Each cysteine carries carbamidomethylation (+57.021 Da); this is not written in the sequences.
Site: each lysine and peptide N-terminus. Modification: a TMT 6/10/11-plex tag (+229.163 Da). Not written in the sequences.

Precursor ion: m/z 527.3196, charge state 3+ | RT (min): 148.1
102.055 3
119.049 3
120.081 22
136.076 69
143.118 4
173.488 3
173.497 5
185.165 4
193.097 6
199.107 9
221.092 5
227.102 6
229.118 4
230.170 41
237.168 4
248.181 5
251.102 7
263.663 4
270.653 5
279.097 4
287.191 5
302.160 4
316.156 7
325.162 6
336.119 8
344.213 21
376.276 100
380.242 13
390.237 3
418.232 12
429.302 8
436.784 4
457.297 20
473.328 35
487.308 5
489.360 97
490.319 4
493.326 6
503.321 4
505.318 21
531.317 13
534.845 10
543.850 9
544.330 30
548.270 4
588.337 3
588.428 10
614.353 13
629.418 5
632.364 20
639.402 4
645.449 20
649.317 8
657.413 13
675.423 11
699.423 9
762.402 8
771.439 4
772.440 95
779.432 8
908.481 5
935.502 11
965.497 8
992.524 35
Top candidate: NLSLDYGVLK, 99%
Calculated mass: 1578.9387 Da; Precursor error: -1.1 ppm; Explained intensity: 64%; Neutral mass: 1578.937 Da; Stretches of unproven order: none
Explained peaks:
- y1+, 376.276
- y2+, 489.360
- b5+, 772.440
- imm(Y), 136.076
- intact tag, 230.170
- b7+, 992.524
- b3+, 544.330
- b1+, 344.213
- y4+, 645.449
- b2+, 457.297
- b4+, 657.413
- b6+, 935.502
- y3+, 588.428
- internal-DYG, 336.119
- a2+, 429.302
- internal-DY-CO, 251.102
- internal-YG-CO, 193.097
- internal-YG, 221.092
- a4+, 629.418
- internal-LD, 229.118
- internal-DY, 279.097
- b4-H2O+, 639.402
Further peaks fit a co-eluting peptide: GMITFEGLEK, 3+, precursor 528.30. Ions: b2+ 418.232, y2+ 505.318, b3+ 531.317, b4+ 632.364, y4+ 675.423, b5+ 779.432, b6+ 908.481, b7+ 965.497

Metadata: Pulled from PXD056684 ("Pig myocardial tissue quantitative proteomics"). The sample was obtained from Sus scrofa domesticus. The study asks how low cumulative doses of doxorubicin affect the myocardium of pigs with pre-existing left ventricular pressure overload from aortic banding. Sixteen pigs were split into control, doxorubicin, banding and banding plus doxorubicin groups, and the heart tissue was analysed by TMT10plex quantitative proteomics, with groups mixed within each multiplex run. Proteins were digested with trypsin. Peptides were fragmented with HCD and the spectra were recorded on Orbitrap Fusion.